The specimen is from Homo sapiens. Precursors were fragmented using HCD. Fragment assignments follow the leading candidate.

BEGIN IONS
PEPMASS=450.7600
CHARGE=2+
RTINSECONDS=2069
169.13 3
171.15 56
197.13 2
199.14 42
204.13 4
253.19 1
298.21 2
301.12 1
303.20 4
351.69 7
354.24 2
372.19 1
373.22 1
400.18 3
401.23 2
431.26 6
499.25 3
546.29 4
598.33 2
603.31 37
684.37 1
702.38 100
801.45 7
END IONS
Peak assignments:
171.15,a2
199.14,b2
204.13,y2
298.21,b3
301.12,internal GN[Deamidated]GA
303.20,y3
351.69,y8 2+
401.23,y9 2+
431.26,y5
546.29,y6
603.31,y7
702.38,y8
801.45,y9
Likeliest peptide: VVVGN[Deamidated]GAVGK
P(correct): 0.99
Not ruled out: none
Mods: deamidation on N5
Error: -2.4 ppm
Share of listed intensity explained: 93%
Bonds covered: 7 of 9
From protein: Ras-related protein Rab-23 (RAB23, Q9ULC3)
Residues: 13-22
Taxon: Homo sapiens
Precursor neutral mass: 899.505 Da
Order taken from the database: G6-A7, G9-K10